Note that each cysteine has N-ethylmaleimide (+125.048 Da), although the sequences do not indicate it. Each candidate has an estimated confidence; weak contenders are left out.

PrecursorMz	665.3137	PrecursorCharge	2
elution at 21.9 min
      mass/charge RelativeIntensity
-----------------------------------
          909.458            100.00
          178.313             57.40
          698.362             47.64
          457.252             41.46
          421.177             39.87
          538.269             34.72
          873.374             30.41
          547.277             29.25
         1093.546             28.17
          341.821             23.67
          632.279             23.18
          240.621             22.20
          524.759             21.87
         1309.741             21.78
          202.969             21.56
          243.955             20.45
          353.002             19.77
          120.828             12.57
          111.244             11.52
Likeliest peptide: RTAQPGSPNPSMS 0.85; else anything else 0.15
Modifications: none; Theoretical neutral mass: 1328.6143 Da; Precursor error: -1.1 ppm; Explained intensity: 62%; Bonds covered: 4 of 12; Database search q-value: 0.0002; Measured neutral mass: 1328.613 Da; Cleavage: one end was not made by the enzyme; Residues whose order the peaks leave open: R1-Q4, P5-S7, P8-N9, P10-S11, M12-S13
Annotation:
y(4) 421.177
b(4) 457.252
b(11)-H2O(2+) 538.269
b(11)(2+) 547.277
y(6) 632.279
b(7) 698.362
y(9) 873.374
b(9) 909.458
b(11) 1093.546

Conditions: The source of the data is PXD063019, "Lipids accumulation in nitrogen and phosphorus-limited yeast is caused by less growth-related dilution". Species in the dataset: Yarrowia lipolytica and Rhodotorula toruloides. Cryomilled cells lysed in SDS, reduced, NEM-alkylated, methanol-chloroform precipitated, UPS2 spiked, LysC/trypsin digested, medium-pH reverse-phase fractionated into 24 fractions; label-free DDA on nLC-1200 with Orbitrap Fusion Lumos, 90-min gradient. The sample: strain: IFO0880; material: cells; method: label-free data-dependent acquisition, Orbitrap Fusion Lumos. Digestion was done with trypsin. MS/MS fragmentation: HCD.